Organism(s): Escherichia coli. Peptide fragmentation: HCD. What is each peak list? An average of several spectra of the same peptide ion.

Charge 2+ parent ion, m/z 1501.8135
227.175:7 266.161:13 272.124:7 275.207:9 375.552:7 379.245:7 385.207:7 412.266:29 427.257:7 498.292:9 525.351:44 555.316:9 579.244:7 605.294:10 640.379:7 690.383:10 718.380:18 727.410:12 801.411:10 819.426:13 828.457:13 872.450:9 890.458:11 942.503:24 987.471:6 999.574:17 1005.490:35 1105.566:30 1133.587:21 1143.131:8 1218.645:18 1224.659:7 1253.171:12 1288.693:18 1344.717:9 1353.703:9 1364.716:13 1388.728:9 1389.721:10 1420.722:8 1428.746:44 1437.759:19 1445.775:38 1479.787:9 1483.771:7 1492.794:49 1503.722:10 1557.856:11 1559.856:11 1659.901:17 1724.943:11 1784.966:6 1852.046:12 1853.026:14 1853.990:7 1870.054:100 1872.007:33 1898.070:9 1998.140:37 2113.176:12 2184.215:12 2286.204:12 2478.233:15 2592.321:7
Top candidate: LLAEAGYTADKPLTINLLYNTSDLHKK - 99%
PTMs: none; Formula: C136H220N34O42; Share of listed intensity explained: 81%; Bonds covered: 21 of 26; Source protein: Periplasmic oligopeptide-binding protein OppA (oppA, P23843); Organism: Escherichia coli; Order not fixed by the main ion series: A3-E4, P12-L13, T14-I15, N16-L17
Interpreted peaks: 275.207 -> y2 +KK; 412.266 -> y3 +H; 525.351 -> y4 +L; 640.379 -> y5 +D; 727.410 -> y6 +S; 828.457 -> y7 +T; 942.503 -> y8 +N; 1105.566 -> y9 +Y; 1218.645 -> y10 +L; 1445.775 -> y12 +NL; 1659.901 -> y14 +TI; 1870.054 -> y16 +PL; 1998.140 -> y17 +K; 999.574 -> y17^2+; 2113.176 -> y18 +D; 2184.215 -> y19 +A; 1143.131 -> y20^2+ +T; 1224.659 -> y21^2+ +Y; 1253.171 -> y22^2+ +G; 1288.693 -> y23^2+ +A; 1388.728 -> y25^2+ +AE; 227.175 -> b2 +LL; 427.257 -> b4 +AE; 498.292 -> b5 +A; 555.316 -> b6 +G; 718.380 -> b7 +Y; 819.426 -> b8 +T; 890.458 -> b9 +A; 1005.490 -> b10 +D; 1133.587 -> b11 +K; 1557.856 -> b15; 1784.966 -> b17 +NL; 1898.070 -> b18 +L; 1364.716 -> b25^2+; 1428.746 -> b26^2+ +K; 1852.046 -> y16-H2O; 1853.026 -> y16-NH3; 801.411 -> b8-H2O; 872.450 -> b9-H2O; 987.471 -> b10-H2O; 690.383 -> a7; 1492.794 -> parent-H2O^2+; 266.161 -> internal HK; 272.124 -> internal AEA; 379.245 -> internal LHK; 385.207 -> internal LAEA